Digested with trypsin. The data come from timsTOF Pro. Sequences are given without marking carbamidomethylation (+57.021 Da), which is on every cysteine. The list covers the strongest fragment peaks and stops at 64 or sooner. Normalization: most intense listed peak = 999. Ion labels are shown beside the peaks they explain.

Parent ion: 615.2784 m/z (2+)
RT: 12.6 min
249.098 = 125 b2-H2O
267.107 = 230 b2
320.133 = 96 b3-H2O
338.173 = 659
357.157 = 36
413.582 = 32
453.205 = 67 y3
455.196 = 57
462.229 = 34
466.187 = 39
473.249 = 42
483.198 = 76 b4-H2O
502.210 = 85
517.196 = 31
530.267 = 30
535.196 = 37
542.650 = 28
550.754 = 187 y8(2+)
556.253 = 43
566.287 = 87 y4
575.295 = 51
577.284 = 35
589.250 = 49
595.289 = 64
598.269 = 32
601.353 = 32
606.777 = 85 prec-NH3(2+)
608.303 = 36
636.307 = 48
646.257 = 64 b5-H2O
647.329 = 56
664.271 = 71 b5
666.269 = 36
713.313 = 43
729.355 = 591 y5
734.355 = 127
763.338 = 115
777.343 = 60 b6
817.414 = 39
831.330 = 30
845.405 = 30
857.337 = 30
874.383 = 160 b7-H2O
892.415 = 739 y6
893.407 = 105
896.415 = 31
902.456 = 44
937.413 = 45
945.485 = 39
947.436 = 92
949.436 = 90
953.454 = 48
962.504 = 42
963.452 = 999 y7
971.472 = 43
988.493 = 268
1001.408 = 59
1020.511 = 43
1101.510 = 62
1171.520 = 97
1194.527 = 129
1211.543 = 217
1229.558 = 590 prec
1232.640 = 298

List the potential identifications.
EHAYYIDYR (almost certain, 99%)